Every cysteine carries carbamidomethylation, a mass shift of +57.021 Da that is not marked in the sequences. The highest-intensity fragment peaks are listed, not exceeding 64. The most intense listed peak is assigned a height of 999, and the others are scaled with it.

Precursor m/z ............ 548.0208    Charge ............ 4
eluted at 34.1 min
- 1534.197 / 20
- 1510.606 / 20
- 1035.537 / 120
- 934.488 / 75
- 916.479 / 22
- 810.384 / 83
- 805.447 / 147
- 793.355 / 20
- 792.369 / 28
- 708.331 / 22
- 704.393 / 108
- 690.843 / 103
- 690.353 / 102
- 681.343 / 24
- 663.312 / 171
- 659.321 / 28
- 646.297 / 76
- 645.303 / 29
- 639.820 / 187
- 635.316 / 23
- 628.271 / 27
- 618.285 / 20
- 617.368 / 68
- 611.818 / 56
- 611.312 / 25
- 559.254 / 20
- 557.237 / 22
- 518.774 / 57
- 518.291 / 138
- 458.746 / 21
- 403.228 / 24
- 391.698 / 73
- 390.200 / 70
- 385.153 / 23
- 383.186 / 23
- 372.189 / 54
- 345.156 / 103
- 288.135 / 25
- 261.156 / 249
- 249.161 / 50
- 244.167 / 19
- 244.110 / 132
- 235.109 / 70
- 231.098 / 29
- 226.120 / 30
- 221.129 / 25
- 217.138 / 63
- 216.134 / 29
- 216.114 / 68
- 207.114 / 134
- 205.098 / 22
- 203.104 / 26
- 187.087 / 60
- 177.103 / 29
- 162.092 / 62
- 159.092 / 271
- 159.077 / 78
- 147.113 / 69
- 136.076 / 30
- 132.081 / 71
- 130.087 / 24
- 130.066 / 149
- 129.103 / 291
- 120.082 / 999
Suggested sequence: FSKENGFTGWTETSVKENK
Reliability: 0.99
Mods: none
Calculated mass: 2188.0437 Da
Bonds covered: 15 of 18
Organism: Homo sapiens
Interpreted peaks: 120.082 [Imm-F]; 129.103 [y1-H2O]; 130.087 [y1-NH3]; 147.113 [y1]; 159.077 [TG internal]; 159.092 [Imm-W]; 177.103 [GF-CO internal]; 187.087 [y3-NH3++]; 203.104 [TE-CO internal]; 205.098 [GF internal]; 207.114 [a2]; 216.114 [GW-CO internal]; 216.134 [SK internal]; 231.098 [TE internal]; 235.109 [b2]; 244.110 [GW internal]; 261.156 [y2]; 288.135 [WT internal]; 345.156 [TGW internal]; 372.189 [y3-H2O]; 390.200 [y3]; 403.228 [y7++]; 458.746 [y8-H2O++]; 518.291 [y4]; 611.312 [y10++]; 617.368 [y5]; 635.316 [a6]; 639.820 [y11++]; 645.303 [b6-H2O]; 663.312 [b6]; 681.343 [y18+++]; 690.353 [y12++]; 704.393 [y6]; 792.369 [b7-H2O]; 793.355 [b7-NH3]; 805.447 [y7]; 810.384 [b7]; 916.479 [y8-H2O]; 934.488 [y8]; 1035.537 [y9]

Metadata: The origin of the sample is Homo sapiens. Proteins were cut into peptides with trypsin. Fragmentation mode: HCD.